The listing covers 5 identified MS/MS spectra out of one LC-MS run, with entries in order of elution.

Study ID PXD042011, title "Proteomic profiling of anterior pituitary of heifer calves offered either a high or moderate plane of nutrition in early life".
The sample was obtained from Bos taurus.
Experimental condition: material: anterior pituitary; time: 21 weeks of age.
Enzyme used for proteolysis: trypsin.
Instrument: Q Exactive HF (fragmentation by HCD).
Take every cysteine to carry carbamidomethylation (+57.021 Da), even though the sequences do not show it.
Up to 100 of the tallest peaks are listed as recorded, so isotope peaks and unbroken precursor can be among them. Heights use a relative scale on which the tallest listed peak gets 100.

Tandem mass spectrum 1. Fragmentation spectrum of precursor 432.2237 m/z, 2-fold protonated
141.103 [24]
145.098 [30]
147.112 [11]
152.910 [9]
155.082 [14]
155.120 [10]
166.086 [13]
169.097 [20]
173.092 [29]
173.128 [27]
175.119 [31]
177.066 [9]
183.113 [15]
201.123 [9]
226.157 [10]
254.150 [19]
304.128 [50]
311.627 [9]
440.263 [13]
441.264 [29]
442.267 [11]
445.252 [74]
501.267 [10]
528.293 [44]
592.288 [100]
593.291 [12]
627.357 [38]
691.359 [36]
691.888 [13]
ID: ATVM[Oxidation]GNVR 0.99
Error: -0.3 ppm
Residues whose order the peaks leave open: A1-T2, G5-V7
Labelled peaks: 175.119 [y1]; 445.252 [y4]; 592.288 [y5]; 691.359 [y6]; 173.092 [b2]; 528.293 [y5-CH4SO]; 627.357 [y6-CH4SO]; 155.082 [b2-H2O]; 254.150 [b3-H2O]; 145.098 [a2]; 173.128 [internal TV-CO]; 183.113 [internal TV-H2O]; 201.123 [internal TV]; 593.291 [y5 isotope]

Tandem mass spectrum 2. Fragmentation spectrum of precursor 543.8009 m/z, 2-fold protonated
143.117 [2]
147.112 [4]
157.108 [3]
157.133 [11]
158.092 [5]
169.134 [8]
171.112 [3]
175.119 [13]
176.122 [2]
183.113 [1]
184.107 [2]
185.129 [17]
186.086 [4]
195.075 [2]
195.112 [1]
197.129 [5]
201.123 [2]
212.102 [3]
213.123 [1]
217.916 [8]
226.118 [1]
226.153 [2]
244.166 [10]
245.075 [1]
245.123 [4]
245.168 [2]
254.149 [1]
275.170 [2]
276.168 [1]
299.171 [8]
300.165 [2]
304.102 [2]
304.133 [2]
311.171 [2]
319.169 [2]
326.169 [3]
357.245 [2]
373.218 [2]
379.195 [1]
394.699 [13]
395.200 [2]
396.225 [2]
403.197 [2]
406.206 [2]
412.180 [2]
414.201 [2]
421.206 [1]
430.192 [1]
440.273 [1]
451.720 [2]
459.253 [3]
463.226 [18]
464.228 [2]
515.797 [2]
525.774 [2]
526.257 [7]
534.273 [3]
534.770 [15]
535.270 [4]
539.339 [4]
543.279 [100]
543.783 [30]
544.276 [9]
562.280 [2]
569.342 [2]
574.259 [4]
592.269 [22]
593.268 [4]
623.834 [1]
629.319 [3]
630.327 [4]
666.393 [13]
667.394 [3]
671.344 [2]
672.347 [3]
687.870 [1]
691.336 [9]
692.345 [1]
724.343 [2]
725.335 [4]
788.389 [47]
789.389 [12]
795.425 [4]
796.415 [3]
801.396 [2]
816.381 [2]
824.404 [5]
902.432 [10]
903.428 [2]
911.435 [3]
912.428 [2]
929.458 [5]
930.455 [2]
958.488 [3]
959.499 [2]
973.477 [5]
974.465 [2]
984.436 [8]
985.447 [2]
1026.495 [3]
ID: KYEPPVPTR 0.90
Error: +0.3 ppm
Residues whose order the peaks leave open: P5-V6
Labelled peaks: 175.119 [y1]; 276.168 [y2]; 373.218 [y3]; 569.342 [y5]; 666.393 [y6]; 795.425 [y7]; 958.488 [y8]; 421.206 [b3]; 157.108 [y1-H2O]; 158.092 [y1-NH3]; 403.197 [b3-H2O]; 176.122 [y1 isotope]; 667.394 [y6 isotope]; 959.499 [y8 isotope]

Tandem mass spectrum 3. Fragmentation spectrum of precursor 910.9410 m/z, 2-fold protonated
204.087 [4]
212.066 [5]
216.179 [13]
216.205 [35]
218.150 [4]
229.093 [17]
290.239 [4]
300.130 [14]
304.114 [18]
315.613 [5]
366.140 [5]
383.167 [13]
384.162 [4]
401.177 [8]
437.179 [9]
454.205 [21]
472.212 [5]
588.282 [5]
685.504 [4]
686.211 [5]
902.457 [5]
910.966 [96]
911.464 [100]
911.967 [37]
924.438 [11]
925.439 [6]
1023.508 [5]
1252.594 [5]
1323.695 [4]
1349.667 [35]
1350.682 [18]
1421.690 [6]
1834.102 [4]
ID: NNATAPSAAVGSSGPYSAAK 0.90
Error: -1.4 ppm
Residues whose order the peaks leave open: P6-A9, G11-A18, A19-K20
Labelled peaks: 218.150 [y2]; 924.438 [y10]; 1023.508 [y11]; 1349.667 [y15]; 229.093 [b2]; 300.130 [b3]; 401.177 [b4]; 472.212 [b5]; 212.066 [b2-NH3]; 383.167 [b4-H2O]; 454.205 [b5-H2O]; 925.439 [y10 isotope]; 1350.682 [y15 isotope]

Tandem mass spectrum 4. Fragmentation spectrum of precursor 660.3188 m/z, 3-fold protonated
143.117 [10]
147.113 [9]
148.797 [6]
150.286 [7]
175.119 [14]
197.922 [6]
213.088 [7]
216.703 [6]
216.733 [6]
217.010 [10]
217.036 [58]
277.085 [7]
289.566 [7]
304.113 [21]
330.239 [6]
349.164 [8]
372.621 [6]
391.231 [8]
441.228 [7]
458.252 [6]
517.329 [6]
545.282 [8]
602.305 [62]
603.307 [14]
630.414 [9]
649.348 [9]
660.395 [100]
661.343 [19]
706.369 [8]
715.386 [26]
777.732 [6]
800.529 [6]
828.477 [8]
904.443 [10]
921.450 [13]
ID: QTHPPQGEEM[Oxidation]LLGSPWR 0.90
Error: -1.1 ppm
Residues whose order the peaks leave open: Q1-M10, P15-W16
Labelled peaks: 175.119 [y1]; 458.252 [y3]; 545.282 [y4]; 602.305 [y5]; 715.386 [y6]; 828.477 [y7]; 441.228 [y3-NH3]; 213.088 [b2-NH3]; 349.164 [b3-H2O]; 603.307 [y5 isotope]

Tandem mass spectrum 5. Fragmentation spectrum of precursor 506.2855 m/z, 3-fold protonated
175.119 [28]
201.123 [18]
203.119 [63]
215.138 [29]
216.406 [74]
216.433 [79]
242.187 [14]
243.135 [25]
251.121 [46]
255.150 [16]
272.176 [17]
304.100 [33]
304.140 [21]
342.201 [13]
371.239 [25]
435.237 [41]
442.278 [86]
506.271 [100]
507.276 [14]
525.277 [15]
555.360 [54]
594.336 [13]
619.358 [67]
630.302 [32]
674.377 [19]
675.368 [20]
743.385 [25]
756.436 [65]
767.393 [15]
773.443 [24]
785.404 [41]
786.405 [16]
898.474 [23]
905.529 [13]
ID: LKDLEEGILALM[Oxidation]R 0.90
Error: +1.1 ppm
Residues whose order the peaks leave open: L1-K2, D3-G7, L9-A10, L11-M12
Labelled peaks: 175.119 [y1]; 435.237 [y3]; 619.358 [y5]; 242.187 [b2]; 785.404 [b7]; 898.474 [b8]; 371.239 [y3-CH4SO]; 442.278 [y4-CH4SO]; 555.360 [y5-CH4SO]; 767.393 [b7-H2O]; 786.405 [b7 isotope]